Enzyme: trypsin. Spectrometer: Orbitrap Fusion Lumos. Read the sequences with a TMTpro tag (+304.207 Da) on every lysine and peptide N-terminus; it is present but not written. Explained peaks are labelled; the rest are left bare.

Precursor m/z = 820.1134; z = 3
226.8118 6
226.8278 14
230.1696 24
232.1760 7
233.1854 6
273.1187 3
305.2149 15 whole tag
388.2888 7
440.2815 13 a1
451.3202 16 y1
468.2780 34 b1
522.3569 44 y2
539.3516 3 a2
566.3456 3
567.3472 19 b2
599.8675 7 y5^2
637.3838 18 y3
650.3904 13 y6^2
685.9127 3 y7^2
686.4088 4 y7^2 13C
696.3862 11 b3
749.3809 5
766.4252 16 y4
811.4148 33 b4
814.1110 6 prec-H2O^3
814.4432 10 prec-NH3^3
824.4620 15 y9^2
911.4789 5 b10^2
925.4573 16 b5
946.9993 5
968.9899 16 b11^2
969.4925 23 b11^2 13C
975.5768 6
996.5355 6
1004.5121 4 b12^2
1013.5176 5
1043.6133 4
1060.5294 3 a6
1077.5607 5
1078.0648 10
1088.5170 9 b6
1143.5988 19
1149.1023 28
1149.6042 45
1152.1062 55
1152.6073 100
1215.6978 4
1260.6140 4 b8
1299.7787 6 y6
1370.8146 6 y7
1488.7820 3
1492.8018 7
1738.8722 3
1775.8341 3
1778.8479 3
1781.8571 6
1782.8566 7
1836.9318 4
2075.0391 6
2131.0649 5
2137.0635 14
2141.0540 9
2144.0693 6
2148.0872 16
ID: YVEDNYATKEDAK
Chance of being right: 99%
Alternative assignments: none in contention
Molecular formula: C91[13C]21H175N19[15N]6O35
Monoisotopic mass: 2457.3209 Da
Intensity explained: 45%
Bonds covered: 12 of 12
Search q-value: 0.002
Residues the ladder does not order: none